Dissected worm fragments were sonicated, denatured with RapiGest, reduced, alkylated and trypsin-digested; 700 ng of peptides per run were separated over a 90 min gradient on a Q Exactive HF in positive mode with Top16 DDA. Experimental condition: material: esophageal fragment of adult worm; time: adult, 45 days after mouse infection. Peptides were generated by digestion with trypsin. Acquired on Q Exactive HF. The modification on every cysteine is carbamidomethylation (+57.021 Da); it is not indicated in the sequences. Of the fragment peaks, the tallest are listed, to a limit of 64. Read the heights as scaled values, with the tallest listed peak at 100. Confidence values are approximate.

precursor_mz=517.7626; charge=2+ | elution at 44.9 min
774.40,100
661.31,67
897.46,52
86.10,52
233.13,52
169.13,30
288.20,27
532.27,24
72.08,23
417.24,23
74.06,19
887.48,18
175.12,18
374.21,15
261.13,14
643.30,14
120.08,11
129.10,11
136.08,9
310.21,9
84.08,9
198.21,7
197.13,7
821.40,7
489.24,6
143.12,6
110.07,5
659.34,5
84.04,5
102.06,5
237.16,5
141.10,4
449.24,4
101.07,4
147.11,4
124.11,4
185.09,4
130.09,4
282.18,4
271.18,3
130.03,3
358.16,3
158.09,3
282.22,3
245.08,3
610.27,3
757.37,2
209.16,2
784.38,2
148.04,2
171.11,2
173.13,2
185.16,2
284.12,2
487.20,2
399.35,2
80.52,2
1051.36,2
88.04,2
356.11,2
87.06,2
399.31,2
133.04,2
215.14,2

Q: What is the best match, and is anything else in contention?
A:
* M[+15.9949]LLEDELR - 0.99

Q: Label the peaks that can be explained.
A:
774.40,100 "y6"
661.31,67 "y5"
897.46,52 "?"
86.10,52 "imm L/I"
233.13,52 "a2"
169.13,30 "?"
288.20,27 "y2"
532.27,24 "y4"
72.08,23 "?"
417.24,23 "y3"
74.06,19 "?"
887.48,18 "y7"
175.12,18 "y1"
374.21,15 "b3"
261.13,14 "b2"
643.30,14 "y5-H2O"
120.08,11 "?"
129.10,11 "?"
136.08,9 "?"
310.21,9 "b3-CH4SO"
84.08,9 "?"
198.21,7 "?"
197.13,7 "b2-CH4SO"
821.40,7 "?"
489.24,6 "?"
143.12,6 "?"
110.07,5 "?"
659.34,5 "?"
84.04,5 "imm E-H2O"
102.06,5 "imm E"
237.16,5 "?"
141.10,4 "?"
449.24,4 "?"
101.07,4 "?"
147.11,4 "?"
124.11,4 "?"
185.09,4 "?"
130.09,4 "?"
282.18,4 "?"
271.18,3 "y2-NH3"
130.03,3 "?"
358.16,3 "LED internal"
158.09,3 "y1-NH3"
282.22,3 "?"
245.08,3 "ED internal"
610.27,3 "?"
757.37,2 "y6-NH3"
209.16,2 "?"
784.38,2 "?"
148.04,2 "?"
171.11,2 "?"
173.13,2 "?"
185.16,2 "?"
284.12,2 "?"
487.20,2 "LEDE internal"
399.35,2 "?"
80.52,2 "?"
1051.36,2 "?"
88.04,2 "imm D"
356.11,2 "?"
87.06,2 "?"
399.31,2 "?"
133.04,2 "?"
215.14,2 "?"

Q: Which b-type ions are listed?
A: b2 and b3.

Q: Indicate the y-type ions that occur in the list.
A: y1, y2, y3, y4, y5, y6 and y7.

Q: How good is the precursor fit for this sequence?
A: m/z calculated: 517.7630. Resulting error: -0.7 ppm.